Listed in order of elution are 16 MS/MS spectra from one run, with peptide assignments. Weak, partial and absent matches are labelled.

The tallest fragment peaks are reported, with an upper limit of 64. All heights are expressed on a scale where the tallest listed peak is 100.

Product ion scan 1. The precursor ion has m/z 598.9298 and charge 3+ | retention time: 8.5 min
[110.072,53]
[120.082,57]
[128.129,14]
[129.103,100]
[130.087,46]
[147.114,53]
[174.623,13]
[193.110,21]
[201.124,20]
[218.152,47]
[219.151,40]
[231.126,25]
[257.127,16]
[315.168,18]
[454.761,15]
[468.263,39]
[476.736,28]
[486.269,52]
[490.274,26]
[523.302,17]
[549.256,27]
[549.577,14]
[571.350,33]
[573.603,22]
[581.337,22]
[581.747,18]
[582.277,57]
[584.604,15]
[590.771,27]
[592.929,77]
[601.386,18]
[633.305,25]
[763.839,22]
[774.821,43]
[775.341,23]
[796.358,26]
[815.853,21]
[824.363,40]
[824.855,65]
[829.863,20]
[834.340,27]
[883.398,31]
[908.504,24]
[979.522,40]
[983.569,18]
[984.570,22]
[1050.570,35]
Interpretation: not identified

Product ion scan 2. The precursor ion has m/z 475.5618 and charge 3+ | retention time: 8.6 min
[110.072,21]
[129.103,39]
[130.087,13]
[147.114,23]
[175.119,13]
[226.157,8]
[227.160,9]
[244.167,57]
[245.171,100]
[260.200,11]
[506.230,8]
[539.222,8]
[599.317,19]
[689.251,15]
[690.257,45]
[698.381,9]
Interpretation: no reliable match

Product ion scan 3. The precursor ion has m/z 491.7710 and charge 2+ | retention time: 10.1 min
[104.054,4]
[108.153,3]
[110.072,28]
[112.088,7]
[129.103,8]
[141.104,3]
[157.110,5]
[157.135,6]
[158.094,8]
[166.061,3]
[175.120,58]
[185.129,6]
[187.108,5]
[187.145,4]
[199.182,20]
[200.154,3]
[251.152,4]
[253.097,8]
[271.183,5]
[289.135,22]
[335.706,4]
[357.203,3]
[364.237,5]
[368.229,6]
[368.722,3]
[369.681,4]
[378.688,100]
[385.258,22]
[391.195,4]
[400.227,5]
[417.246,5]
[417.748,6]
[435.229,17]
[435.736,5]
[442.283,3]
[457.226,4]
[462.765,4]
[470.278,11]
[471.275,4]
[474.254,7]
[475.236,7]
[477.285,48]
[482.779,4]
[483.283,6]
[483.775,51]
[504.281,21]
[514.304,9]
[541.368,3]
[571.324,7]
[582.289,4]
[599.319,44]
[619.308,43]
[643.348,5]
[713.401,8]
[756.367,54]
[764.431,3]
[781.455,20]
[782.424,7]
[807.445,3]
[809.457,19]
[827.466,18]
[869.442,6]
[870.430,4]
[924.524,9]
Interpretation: IIHDLSER [95%]
Molecular formula: C42H71N13O14 | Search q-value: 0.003 | Protein: Sigma-54-dependent Fis family transcriptional regulator (C3Y92_12255, A0A4P6HLD4) | Residues whose order the peaks leave open: S6-E7
Labelled peaks: y1 (175.120), y3 (391.195), y4 (504.281), y5 (619.308), y6 (756.367), y6^2 (378.688), y7^2 (435.229), b3 (364.237), y1-18 (157.110), y1-17 (158.094), y6-18^2 (369.681), a2 (199.182), internal IH (251.152), internal HD (253.097), imm H (110.072), imm R-17 (112.088)

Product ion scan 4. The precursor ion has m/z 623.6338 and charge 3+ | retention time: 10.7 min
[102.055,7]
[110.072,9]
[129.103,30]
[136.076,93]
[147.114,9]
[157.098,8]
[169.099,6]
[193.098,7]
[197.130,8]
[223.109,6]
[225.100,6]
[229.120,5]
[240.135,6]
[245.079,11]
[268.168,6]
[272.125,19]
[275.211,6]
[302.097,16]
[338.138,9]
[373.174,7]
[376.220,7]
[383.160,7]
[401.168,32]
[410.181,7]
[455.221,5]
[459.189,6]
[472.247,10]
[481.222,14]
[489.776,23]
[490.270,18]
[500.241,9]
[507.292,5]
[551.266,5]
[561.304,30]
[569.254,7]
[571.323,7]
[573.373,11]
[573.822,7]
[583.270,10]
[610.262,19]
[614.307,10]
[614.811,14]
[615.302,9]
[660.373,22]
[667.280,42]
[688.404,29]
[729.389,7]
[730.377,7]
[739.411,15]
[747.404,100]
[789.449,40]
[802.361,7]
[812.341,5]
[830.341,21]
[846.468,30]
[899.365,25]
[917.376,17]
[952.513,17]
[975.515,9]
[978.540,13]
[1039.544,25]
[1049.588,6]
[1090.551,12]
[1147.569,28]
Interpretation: not identified
Part of the spectrum fits: VGDEVSVANTQK, charge 2, m/z 623.82; its peaks: y1 (147.114), b2 (157.098), b3 (272.125), y3 (376.220), b4 (401.168), y7 (747.404), y8 (846.468), y9 (975.515)

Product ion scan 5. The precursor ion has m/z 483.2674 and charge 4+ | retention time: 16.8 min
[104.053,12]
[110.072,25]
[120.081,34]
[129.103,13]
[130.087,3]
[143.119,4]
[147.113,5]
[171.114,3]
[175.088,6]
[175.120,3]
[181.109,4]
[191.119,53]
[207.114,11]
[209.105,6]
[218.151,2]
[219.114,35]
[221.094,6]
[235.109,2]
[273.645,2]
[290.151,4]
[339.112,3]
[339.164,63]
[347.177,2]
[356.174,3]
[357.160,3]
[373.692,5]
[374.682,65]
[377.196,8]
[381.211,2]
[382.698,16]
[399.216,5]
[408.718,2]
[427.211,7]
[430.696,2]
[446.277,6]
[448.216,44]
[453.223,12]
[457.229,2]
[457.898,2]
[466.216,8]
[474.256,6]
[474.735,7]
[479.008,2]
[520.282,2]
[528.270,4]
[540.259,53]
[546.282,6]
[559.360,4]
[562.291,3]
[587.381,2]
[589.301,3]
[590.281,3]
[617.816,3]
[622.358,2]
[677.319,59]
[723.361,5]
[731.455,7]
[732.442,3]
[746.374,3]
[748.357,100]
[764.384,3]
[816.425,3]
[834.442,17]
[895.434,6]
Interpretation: no reliable match

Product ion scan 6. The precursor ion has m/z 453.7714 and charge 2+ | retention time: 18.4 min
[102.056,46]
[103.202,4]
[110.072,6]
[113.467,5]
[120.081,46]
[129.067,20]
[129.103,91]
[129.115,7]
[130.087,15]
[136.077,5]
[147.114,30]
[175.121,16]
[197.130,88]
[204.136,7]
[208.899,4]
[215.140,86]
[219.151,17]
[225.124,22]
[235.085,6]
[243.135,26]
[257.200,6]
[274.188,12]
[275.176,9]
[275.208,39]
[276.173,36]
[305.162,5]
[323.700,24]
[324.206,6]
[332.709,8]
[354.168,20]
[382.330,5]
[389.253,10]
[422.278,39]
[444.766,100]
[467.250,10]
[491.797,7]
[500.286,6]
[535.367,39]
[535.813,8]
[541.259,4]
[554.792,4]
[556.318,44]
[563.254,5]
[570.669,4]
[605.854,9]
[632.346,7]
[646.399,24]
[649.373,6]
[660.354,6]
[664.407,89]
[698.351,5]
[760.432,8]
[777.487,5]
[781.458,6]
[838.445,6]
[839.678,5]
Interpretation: EIELFKK [95%]
Molecular formula: C43H71N9O12 | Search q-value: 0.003 | Protein: Iron-sulfur cluster carrier protein (C3Y92_10340, A0A4V0YQV3) | Residues whose order the peaks leave open: none
Labelled peaks: y1 (147.114), y2 (275.208), y3 (422.278), y4 (535.367), y5 (664.407), y5^2 (332.709), y6 (777.487), y6^2 (389.253), b2 (243.135), b6 (760.432), y1-18 (129.103), y1-17 (130.087), y2-18 (257.200), y5-18 (646.399), y5-18^2 (323.700), b2-18 (225.124), b3-18 (354.168), b4-18 (467.250), a1 (102.056), a2 (215.140), precursor-18^2 (444.766), internal FK (276.173), imm F (120.081)

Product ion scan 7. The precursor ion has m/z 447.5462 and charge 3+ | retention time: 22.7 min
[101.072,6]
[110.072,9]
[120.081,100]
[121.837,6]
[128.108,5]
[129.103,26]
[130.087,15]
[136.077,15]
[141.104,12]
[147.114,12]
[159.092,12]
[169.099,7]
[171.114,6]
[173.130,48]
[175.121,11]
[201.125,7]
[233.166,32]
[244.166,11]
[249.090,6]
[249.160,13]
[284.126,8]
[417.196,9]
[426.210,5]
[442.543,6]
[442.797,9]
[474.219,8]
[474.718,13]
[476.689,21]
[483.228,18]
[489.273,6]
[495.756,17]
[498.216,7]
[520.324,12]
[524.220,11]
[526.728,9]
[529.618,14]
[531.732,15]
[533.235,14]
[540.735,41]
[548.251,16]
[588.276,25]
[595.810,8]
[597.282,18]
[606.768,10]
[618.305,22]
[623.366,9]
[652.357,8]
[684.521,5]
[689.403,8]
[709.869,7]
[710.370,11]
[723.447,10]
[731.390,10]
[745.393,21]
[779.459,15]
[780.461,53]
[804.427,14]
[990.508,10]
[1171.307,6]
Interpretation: none found

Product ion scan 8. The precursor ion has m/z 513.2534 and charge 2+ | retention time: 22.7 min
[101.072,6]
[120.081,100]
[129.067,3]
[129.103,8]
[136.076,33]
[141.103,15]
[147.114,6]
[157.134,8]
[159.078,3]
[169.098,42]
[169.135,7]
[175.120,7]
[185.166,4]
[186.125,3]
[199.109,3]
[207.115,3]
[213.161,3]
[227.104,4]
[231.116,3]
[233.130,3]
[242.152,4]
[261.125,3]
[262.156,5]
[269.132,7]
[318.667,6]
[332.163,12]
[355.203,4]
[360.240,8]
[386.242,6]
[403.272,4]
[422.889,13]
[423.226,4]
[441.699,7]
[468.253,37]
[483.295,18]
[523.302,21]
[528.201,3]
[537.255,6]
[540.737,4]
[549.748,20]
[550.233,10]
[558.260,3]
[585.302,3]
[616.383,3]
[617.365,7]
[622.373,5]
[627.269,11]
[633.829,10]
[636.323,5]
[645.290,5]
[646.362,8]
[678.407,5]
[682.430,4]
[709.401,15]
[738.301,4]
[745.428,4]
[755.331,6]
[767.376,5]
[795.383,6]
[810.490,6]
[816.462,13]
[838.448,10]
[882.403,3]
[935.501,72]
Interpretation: unknown
Part of the spectrum fits: RQHDVMDTDLPVYPPAAK, charge 4, m/z 514.01; its peaks: y1 (147.114), y4 (386.242), y5 (483.295), b4 (537.255), b5 (636.323), y7 (745.428)

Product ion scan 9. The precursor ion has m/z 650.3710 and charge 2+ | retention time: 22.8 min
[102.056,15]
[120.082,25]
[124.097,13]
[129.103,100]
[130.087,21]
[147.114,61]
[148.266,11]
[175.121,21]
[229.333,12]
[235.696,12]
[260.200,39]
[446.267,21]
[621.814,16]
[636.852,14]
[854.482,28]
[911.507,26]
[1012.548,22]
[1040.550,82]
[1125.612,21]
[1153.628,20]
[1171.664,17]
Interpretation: VRLENLEGELK [85%]
Molecular formula: C56H98N16O19 | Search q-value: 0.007 | Protein: ATP-dependent Clp protease ATP-binding subunit ClpA (clpA, A0A4P6HKV8) | Residues whose order the peaks leave open: V1-E7
Labelled peaks: y1 (147.114), y2 (260.200), y4 (446.267), b7 (854.482), b8 (911.507), b9 (1040.550), b10 (1153.628), y1-18 (129.103), y1-17 (130.087), a9 (1012.548), imm E (102.056)

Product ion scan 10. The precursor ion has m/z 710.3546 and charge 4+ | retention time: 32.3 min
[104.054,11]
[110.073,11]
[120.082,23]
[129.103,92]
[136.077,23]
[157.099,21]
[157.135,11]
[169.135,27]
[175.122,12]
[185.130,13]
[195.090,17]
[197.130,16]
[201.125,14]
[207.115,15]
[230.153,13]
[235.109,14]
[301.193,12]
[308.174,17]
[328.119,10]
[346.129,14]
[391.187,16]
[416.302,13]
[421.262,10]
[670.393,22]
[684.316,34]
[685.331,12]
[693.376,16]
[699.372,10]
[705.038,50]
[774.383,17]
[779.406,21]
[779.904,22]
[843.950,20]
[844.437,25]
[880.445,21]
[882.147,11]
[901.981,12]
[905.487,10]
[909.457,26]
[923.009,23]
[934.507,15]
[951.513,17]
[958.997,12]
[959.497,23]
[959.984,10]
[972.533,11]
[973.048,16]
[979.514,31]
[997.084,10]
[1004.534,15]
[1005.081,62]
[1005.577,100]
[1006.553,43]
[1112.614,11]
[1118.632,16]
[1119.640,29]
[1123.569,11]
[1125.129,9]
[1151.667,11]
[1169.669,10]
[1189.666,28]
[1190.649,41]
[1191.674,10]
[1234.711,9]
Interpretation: AYVMETGAVVMEDDAAALRENADIRK [60%]
Labelled peaks: y3 (416.302), y14^2 (779.406), y16^2 (909.457), y17^2 (958.997), b2 (235.109), y1-18 (129.103), y6-17 (699.372), a2 (207.115), imm M (104.054), imm Y (136.077), y14^2 iso1 (779.904), y17^2 iso1 (959.497)

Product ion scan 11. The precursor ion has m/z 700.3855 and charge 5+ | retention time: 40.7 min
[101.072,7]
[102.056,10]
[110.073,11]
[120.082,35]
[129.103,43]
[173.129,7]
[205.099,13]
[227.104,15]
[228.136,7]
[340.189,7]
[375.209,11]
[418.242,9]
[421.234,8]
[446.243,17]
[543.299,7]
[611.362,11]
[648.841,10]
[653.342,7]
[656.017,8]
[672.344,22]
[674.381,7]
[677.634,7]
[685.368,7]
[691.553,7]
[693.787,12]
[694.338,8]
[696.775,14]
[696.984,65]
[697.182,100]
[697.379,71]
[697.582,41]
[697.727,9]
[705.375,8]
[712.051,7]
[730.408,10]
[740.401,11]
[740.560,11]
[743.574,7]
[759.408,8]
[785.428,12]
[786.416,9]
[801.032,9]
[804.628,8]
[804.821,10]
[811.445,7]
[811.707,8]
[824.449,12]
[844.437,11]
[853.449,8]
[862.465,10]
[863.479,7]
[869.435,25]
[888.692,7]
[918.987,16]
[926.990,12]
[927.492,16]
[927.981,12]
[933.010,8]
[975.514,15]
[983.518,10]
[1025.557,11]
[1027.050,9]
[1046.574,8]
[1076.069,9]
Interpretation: unassigned

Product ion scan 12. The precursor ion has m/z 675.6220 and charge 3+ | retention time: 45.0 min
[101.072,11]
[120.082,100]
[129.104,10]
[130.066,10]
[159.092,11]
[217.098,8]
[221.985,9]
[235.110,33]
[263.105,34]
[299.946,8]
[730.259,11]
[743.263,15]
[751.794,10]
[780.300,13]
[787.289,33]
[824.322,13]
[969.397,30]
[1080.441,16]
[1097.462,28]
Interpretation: none found

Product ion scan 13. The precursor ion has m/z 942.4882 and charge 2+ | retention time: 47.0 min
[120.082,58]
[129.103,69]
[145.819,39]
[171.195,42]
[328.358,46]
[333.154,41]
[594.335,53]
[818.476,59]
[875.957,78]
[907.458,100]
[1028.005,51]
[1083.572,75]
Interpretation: KDIDDLTAYVANYRAR [50%]
Labelled peaks: y9 (1083.572)

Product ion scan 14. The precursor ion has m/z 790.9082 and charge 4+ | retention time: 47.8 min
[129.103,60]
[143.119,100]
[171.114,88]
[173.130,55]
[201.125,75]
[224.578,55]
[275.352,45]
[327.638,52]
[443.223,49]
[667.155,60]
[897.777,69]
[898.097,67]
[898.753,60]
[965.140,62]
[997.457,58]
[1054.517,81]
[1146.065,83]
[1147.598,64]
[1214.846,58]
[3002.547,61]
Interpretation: not identified

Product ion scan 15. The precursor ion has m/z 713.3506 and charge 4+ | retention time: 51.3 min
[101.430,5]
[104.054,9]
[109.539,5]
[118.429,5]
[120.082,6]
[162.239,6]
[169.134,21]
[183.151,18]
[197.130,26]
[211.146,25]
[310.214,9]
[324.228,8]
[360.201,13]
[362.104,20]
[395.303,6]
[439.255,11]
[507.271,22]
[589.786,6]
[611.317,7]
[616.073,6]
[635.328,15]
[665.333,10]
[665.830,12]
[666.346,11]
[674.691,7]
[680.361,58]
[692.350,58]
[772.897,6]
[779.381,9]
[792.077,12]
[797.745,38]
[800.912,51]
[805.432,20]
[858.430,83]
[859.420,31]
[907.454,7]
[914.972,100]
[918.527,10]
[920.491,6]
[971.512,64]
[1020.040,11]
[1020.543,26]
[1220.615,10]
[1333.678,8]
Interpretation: no peptide assigned

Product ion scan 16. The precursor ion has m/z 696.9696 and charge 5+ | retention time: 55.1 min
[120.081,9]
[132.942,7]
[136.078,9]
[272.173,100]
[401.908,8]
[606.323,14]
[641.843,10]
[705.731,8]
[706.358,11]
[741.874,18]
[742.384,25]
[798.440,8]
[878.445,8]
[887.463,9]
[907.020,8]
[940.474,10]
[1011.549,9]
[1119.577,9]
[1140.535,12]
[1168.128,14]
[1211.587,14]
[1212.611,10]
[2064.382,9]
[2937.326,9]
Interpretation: LSYGPELDPVIERMTAIIAEAGFLVDRHDPR [60%]
Labelled peaks: y2 (272.173), y10^2 (606.323), y11^2 (641.843), y12^2 (706.358), y13^2 (741.874), b7-18 (742.384), b16-17^2 (878.445), imm F (120.081), imm Y (136.078)

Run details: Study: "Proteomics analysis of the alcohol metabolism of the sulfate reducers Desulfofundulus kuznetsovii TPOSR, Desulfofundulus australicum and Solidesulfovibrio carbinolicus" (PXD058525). Recorded for this sample: material: cells; genotype: wild type; treatment: electron donor: ethanol; dose: 20 mM; medium: sulfate basal medium with cobalt and vitamin B12; time: mid-exponential phase. The protein sample was treated with trypsin for digestion. Instrument: Orbitrap Exploris 480; fragmentation: HCD.